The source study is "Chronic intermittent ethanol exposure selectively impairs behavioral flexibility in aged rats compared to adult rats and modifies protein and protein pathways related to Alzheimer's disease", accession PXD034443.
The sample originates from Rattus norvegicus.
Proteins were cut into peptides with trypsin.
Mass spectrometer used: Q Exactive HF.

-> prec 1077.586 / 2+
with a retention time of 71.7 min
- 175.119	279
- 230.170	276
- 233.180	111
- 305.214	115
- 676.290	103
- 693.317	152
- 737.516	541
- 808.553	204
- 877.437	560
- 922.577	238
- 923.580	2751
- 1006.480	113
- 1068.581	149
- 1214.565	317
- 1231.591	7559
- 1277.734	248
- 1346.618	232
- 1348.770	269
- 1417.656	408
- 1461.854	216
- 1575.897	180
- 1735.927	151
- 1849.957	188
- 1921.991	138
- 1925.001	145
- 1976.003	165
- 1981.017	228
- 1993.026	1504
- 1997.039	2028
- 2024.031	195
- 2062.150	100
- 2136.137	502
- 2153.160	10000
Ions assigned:
| m/z | ion |
|---|---|
| 175.119 | y1 |
| 693.317 | y5 |
| 877.437 | y7 |
| 1006.480 | y8 |
| 1231.591 | y10 |
| 1346.618 | y11 |
| 1417.656 | y12 |
| 737.516 | b1 |
| 808.553 | b2 |
| 923.580 | b3 |
| 1277.734 | b6 |
| 1348.770 | b7 |
| 1461.854 | b8 |
| 1575.897 | b9 |
| 1735.927 | b10 |
| 676.290 | y5-NH3 |
| 1214.565 | y10-NH3 |
| 1068.581 | precursor-H2O^2 |
| 305.214 | tag ion |
Plausible peptides:
* [TMTpro]-K[TMTpro]ADPQEAINC[Carbamidomethyl]LMR - 0.99
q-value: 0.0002; Source protein: Alpha-soluble NSF attachment protein (Napa, P54921); Residues: 94-106; Precursor neutral mass: 2153.157 Da; Stretches of unproven order: P4-Q5, L11-M12